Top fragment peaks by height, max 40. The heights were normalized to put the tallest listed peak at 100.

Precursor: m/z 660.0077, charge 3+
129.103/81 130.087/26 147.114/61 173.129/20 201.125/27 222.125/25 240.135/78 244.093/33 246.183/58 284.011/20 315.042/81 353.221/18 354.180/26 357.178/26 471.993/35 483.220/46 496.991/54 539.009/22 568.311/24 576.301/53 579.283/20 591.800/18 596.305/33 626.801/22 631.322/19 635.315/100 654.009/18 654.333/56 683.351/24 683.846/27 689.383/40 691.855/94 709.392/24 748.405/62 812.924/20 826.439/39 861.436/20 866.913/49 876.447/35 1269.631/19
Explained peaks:
147.114	y1
246.183	y2
576.301	y5
689.383	y6
826.439	y7
591.800	y10++
1269.631	y11
635.315	y11++
691.855	y12++
748.405	y13++
812.924	y14++
240.135	b2
354.180	b3
483.220	b4
596.305	b5
709.392	b6
866.913	b15++
129.103	y1-H2O
130.087	y1-NH3
626.801	y11-NH3++
683.351	y12-NH3++
861.436	y15-NH3++
222.125	b2-H2O
579.283	b5-NH3
568.311	a5
654.009	prec-H2O+++
654.333	prec-NH3+++
173.129	int LS-CO
201.125	int LS
244.093	int NE
357.178	int NEL
683.846	y12-NH3++ iso1
Best hit: [Gln->pyro-Glu]-QKNELLSNNQHLSNEVK (99%)
Modifications: cyclisation to pyroglutamate on the N-terminus; Molecular formula: C83H136N26O30; Monoisotopic mass: 1976.9916 Da; Mass error: +4.9 ppm; Share of listed intensity explained: 82%; Species: Homo sapiens; Measured neutral mass: 1977.001 Da; Order not fixed by the main ion series: Q1-K2, N8-Q10, S13-E15

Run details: organism=Homo sapiens. The proteins were cleaved with trypsin. Which fragmentation method? HCD.